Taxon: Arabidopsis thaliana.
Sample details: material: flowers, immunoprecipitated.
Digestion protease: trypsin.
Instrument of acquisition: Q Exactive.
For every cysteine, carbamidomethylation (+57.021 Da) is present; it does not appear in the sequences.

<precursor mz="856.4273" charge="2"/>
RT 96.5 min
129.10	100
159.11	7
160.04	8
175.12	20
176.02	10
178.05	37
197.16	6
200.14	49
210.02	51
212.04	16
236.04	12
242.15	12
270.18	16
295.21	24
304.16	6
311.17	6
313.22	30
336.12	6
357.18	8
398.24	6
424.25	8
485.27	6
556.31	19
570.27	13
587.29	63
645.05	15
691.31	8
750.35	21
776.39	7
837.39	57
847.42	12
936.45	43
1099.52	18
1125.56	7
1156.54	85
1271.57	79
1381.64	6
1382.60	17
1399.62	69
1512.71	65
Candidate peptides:
* AKLQDGYVSYPWER: very strong
Chemical formula: C79H114N20O23
Share of listed intensity explained: 71%
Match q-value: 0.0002
Ions assigned: y1 = 175.12, b2 = 200.14, internal LQ = 242.15, b3-H2O = 295.21, y2 = 304.16, b3 = 313.22, internal DGY = 336.12, internal LQD = 357.18, b4-NH3 = 424.25, b5 = 556.31, y4-NH3 = 570.27, y4 = 587.29, y11-H2O++ = 691.31, y5 = 750.35, b7 = 776.39, y6 = 837.39, precursor-H2O++ = 847.42, y7 = 936.45, y8 = 1099.52, b10 = 1125.56, y9 = 1156.54, y10 = 1271.57, y11-NH3 = 1382.60, y11 = 1399.62, y12 = 1512.71